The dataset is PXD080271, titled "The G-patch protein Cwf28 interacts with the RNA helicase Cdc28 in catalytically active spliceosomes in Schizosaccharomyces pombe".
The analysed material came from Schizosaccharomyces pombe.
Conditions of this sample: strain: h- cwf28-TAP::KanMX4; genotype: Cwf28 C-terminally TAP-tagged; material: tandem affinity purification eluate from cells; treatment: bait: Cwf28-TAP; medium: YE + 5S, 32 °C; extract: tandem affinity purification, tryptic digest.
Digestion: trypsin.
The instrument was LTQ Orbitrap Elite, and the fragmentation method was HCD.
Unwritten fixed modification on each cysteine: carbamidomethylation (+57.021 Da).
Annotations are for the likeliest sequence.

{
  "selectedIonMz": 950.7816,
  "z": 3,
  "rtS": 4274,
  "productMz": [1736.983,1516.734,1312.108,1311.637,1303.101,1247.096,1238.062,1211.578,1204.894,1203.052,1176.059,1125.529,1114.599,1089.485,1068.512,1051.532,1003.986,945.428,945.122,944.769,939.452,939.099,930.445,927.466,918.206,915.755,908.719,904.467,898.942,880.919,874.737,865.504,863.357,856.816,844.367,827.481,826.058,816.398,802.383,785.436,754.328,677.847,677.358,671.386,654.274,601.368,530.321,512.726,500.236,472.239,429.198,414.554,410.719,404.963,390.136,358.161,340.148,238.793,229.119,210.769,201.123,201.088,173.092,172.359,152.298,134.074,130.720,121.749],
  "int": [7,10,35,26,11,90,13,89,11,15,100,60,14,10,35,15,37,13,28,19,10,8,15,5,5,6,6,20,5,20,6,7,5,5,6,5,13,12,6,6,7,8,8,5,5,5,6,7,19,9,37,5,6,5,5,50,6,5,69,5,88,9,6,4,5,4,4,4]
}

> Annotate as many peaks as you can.
mz,ion
1176.06,y20 2+
1247.10,y22 2+
1211.58,y21 2+
201.12,a2
229.12,b2
1125.53,y19 2+
358.16,b3
429.20,b4
1003.99,y17 2+
1068.51,y18 2+
904.47,y8
880.92,y15 2+
944.77,p-H2O 3+
500.24,b5
1203.05,y21-NH3 2+
930.45,y16 2+
1051.53,y9
816.40,y14 2+
1303.10,y23-NH3 2+
201.09,EA internal
472.24,a5
677.36,y12 2+
844.37,b8
340.15,b3-H2O
173.09,AT internal
601.37,y5

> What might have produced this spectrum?
DLEAATNEFVEDYSSKFSSEELALR [high]

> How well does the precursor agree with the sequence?
Calculation gives m/z 950.7820, hence an error of -0.5 ppm.